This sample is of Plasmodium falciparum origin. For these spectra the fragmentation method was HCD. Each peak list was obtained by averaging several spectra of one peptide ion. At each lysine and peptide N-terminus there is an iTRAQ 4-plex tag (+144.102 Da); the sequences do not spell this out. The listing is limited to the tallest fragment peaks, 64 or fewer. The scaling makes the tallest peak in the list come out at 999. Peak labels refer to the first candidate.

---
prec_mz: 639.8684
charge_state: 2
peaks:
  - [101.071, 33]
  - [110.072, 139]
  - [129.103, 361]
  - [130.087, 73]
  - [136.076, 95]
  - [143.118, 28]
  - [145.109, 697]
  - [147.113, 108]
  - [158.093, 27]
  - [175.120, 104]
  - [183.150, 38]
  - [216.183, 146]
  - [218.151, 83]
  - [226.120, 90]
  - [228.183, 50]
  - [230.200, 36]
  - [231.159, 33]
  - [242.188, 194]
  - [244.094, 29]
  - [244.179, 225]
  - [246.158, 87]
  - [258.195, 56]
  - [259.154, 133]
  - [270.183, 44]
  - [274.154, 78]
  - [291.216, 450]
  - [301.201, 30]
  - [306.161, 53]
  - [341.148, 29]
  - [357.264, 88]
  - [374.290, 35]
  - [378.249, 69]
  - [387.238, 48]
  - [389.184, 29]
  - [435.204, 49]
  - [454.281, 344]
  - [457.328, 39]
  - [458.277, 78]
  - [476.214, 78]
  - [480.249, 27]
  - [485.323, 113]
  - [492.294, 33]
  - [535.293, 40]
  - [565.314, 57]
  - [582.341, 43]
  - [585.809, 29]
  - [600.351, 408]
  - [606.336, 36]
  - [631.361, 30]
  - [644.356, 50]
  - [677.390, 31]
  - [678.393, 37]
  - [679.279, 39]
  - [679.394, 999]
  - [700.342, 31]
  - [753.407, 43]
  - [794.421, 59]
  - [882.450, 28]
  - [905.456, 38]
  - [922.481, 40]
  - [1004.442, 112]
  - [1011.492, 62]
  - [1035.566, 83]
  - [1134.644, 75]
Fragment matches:
| m/z | ion |
|---|---|
| 291.216 | y1 +K |
| 454.281 | y2 +Y |
| 582.341 | y3 +Q |
| 679.394 | y4 +P |
| 794.421 | y5 +D |
| 922.481 | y6 +Q |
| 1035.566 | y7 +L |
| 244.179 | b1 +V |
| 357.264 | b2 +L |
| 485.323 | b3 +Q |
| 600.351 | b4 +D |
| 565.314 | y3-NH3 |
| 905.456 | y6-NH3 |
| 216.183 | a1 |
| 457.328 | a3 |
| 631.361 | precursor-NH3^2 |
| 226.120 | internal PQ |
| 244.094 | internal QD |
| 341.148 | internal QDP |
| 389.184 | internal PQY |
| 101.071 | imm Q |
| 136.076 | imm Y |
| 145.109 | intact tag |
Top candidate: VLQDPQYK, secure
Modifications: only the fixed ones
Chemical formula: C53[13C]6H95N13[15N]2O16
Calculated mass: 1277.7223 Da
Intensity explained: 60%
Backbone bonds with an ion: 7 of 7